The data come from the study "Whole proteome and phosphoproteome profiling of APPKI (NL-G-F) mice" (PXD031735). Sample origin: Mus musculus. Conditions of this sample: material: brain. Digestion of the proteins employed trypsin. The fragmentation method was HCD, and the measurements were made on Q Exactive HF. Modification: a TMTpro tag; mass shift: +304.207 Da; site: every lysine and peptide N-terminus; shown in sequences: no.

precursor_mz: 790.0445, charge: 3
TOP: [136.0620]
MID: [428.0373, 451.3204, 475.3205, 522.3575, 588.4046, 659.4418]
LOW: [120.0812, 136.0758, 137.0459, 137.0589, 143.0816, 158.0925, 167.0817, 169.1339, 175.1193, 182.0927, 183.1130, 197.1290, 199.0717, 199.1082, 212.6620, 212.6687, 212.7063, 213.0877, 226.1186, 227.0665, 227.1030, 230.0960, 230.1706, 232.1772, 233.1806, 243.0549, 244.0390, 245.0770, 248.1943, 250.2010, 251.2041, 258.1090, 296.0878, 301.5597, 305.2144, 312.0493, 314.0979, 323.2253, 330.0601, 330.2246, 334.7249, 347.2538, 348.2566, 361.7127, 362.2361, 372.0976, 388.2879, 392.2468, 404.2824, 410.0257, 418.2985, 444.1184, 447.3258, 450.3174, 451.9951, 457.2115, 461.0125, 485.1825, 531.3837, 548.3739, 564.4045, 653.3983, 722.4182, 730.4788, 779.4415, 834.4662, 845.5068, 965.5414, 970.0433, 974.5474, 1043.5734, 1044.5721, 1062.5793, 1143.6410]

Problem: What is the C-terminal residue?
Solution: That is arginine (R).

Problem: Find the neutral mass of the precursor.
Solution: Applying (m/z − 1.00728) × 3 yields 2367.112 Da.

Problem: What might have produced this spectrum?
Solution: GILAADES[Phospho]VGT[Phospho]M[Oxidation]GNRLQR (0.99)

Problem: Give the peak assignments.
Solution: 175.12 [y1 +R], 362.24 [b1 +G], 475.32 [b2 +I], 588.40 [b3 +L], 659.44 [b4 +A], 730.48 [b5 +A], 845.51 [b6 +D], 974.55 [b7 +E], 158.09 [y1-NH3], 1043.57 [b8-H3PO4], 447.33 [a2], 305.21 [whole tag]